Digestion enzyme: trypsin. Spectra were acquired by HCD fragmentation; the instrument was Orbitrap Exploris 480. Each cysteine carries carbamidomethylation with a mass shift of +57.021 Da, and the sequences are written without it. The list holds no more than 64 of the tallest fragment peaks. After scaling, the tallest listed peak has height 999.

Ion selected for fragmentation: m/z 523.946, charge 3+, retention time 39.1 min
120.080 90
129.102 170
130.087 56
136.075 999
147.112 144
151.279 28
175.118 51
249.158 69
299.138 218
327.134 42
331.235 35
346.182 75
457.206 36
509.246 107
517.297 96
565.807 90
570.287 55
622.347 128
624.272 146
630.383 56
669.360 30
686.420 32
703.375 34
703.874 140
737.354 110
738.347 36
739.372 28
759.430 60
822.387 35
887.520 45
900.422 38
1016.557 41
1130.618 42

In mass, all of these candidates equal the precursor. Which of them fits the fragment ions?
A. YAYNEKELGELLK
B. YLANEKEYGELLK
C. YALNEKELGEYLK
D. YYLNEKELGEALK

D
Matched b and y ion counts: 2 for A, 2 for B, 2 for C and 12 for D.

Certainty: 0.99
Annotated peaks:
y1-H2O	129.102
y1-NH3	130.087
imm Y	136.075
y1	147.112
a2	299.138
b2	327.134
y3	331.235
y5	517.297
y10++	565.807
y11++	622.347
y6	630.383
y12++	703.874
y7	759.430
y8	887.520
y9	1016.557
y10	1130.618